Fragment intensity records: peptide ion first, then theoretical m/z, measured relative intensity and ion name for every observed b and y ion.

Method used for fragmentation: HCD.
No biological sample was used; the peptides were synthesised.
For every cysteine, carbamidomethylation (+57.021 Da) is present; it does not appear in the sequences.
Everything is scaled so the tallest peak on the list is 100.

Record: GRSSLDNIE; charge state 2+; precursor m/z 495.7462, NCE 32
148.060 25 y1 / 214.130 1 b2 /
251.143 1 b5++ / 261.145 5 y2 /
308.656 1 b6++ / 365.678 1 b7++ /
388.194 4 b4 / 422.220 3 b8++ /
501.278 10 b5 / 616.305 38 b6 /
730.348 100 b7 / 843.432 9 b8

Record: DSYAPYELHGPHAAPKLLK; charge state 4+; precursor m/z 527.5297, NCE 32
147.113 12 y1 / 203.066 13 b2 /
260.197 7 y2 / 366.130 7 b3 /
373.281 3 y3 / 437.167 2 b4 /
439.285 2 y8++ / 487.811 2 y9++ /
516.322 9 y10++ / 525.300 4 y14+++ /
557.651 100 y15+++ / 581.330 18 y16+++ /
584.851 13 y11++ / 598.429 10 y5 /
641.393 11 y12++ / 669.466 5 y6 /
705.914 25 y13++ / 740.503 6 y7 /
787.446 44 y14++ / 835.972 21 y15++ /
871.491 3 y16++ / 877.562 2 y8 /
974.615 3 y9 / 1031.636 7 y10

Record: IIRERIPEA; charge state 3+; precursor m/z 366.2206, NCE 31
316.150 2 y3 / 334.714 100 b5++ /
391.256 19 b6++ / 435.743 3 y7++ /
439.782 6 b7++ / 492.285 15 y8++ /
504.303 17 b8++ / 512.319 1 b4 /
668.420 2 b5

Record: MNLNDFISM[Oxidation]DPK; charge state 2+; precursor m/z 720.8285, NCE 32
147.113 5 y1 / 244.166 85 y2 /
246.091 100 b2 / 359.175 16 b3 /
473.218 5 b4 / 506.228 8 y4 /
588.245 4 b5 / 593.260 51 y5 /
706.344 28 y6 / 735.313 2 b6 /
853.412 21 y7 / 968.439 20 y8 /
1082.464 27 b9 / 1195.566 13 y10 /
1309.609 3 y11

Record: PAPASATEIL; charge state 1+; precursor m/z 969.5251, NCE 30
169.097 82 b2 / 266.150 38 b3 /
337.187 82 b4 / 424.219 35 b5 /
495.256 41 b6 / 596.304 37 b7 /
725.346 100 b8 / 801.435 76 y8 /
838.430 73 b9

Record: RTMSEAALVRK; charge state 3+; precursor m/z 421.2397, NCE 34
147.113 16 y1 / 258.156 7 b2 /
258.187 14 y4++ / 293.705 12 y5++ /
303.214 10 y2 / 329.224 5 y6++ /
338.658 3 b6++ / 389.197 23 b3 /
402.282 53 y3 / 476.229 39 b4 /
515.366 70 y4 / 586.404 64 y5 /
605.271 100 b5 / 657.441 36 y6 /
676.308 42 b6 / 747.345 25 b7 /
786.483 6 y7 / 873.515 4 y8

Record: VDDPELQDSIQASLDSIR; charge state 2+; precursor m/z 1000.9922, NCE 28
175.119 12 y1 / 215.103 3 b2 /
288.203 4 y2 / 330.130 12 b3 /
375.235 23 y3 / 427.182 6 b4 /
490.262 20 y4 / 556.225 31 b5 /
603.346 15 y5 / 669.309 50 b6 /
690.378 46 y6 / 723.383 3 y13++ /
761.415 48 y7 / 797.368 29 b7 /
836.431 100 y15++ / 889.474 68 y8 /
893.945 15 y16++ / 912.395 10 b8 /
951.458 1 y17++ / 999.427 8 b9 /
1002.558 22 y9 / 1089.590 42 y10 /
1112.511 7 b10 / 1204.617 71 y11 /
1240.569 5 b11 / 1311.606 6 b12 /
1332.675 68 y12 / 1398.638 1 b13 /
1445.759 25 y13 / 1574.802 3 y14 /
1671.855 2 y15

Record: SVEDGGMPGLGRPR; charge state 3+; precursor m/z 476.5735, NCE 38
175.119 15 y1 / 187.108 28 b2 /
243.151 2 y4++ / 272.172 17 y2 /
299.693 3 y5++ / 328.204 3 y6++ /
376.730 100 y7++ / 428.273 1 y3 /
442.250 10 y8++ / 470.761 7 y9++ /
485.294 6 y4 / 499.272 79 y10++ /
556.785 25 y11++ / 598.378 3 y5 /
621.306 36 y12++ / 655.400 9 y6 /
752.453 35 y7

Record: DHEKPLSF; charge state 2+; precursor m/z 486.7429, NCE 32
166.086 88 y1 / 253.093 100 b2 /
253.118 64 y2 / 382.136 42 b3 /
404.203 16 b7++ / 429.229 26 y7++ /
463.255 39 y4 / 510.231 16 b4 /
591.350 14 y5 / 720.367 41 b6 /
807.400 12 b7

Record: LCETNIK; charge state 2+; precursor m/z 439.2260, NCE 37
147.113 71 y1 / 260.197 56 y2 /
274.122 25 b2 / 374.240 52 y3 /
382.684 5 y6++ / 403.165 4 b3 /
475.287 85 y4 / 604.330 69 y5 /
618.255 23 b5 / 764.361 100 y6

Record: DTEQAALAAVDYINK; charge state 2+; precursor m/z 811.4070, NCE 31
147.113 25 y1 / 217.082 21 b2 /
261.156 54 y2 / 346.124 16 b3 /
374.240 27 y3 / 474.183 23 b4 /
537.303 35 y4 / 545.220 41 b5 /
616.257 35 b6 / 652.330 43 y5 /
729.341 14 b7 / 751.398 35 y6 /
800.378 11 b8 / 822.436 71 y7 /
871.416 4 b9 / 893.473 100 y8 /
1006.557 69 y9 / 1077.594 82 y10 /
1148.631 40 y11 / 1276.690 10 y12 /
1405.732 2 y13

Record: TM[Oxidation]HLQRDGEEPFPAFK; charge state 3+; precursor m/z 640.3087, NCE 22
147.113 4 y1 / 249.090 22 b2 /
353.700 7 y6++ / 386.149 11 b3 /
462.271 5 y4 / 542.746 18 b9++ /
607.267 77 b10++ / 646.817 14 y11++ /
706.392 37 y6 / 710.846 18 y12++ /
729.328 6 b12++ / 767.388 19 y13++ /
813.372 17 b14++ / 835.435 5 y7 /
835.918 100 y14++ / 886.907 10 b15++

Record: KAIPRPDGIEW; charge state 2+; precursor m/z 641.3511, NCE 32
200.139 9 b2 / 205.097 24 y1 /
313.223 21 b3 / 334.140 3 y2 /
389.732 2 b7++ / 418.243 1 b8++ /
474.785 4 b9++ / 539.306 19 b10++ /
566.377 4 b5 / 716.325 4 y6 /
778.457 12 b7 / 835.478 8 b8 /
872.426 3 y7 / 948.562 26 b9 /
969.479 100 y8 / 1077.605 36 b10 /
1082.563 23 y9 / 1153.600 31 y10

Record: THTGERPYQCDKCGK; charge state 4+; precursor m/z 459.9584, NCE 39
147.113 16 y1 / 204.134 28 y2 /
239.114 100 b2 / 246.634 3 y4++ /
340.162 8 b3 / 341.667 4 b6++ /
364.165 71 y3 / 384.162 3 y6++ /
390.193 4 b7++ / 471.725 5 b8++ /
492.260 26 y4 / 499.891 3 y12+++ /
533.573 6 y13+++ / 535.754 4 b9++ /
578.250 8 y9++ / 607.287 16 y5 /
656.300 4 y10++ / 673.283 3 b11++ /
720.822 8 y11++ / 749.332 27 y12++ /
767.317 20 y6 / 1058.439 4 y8 /
1155.492 4 y9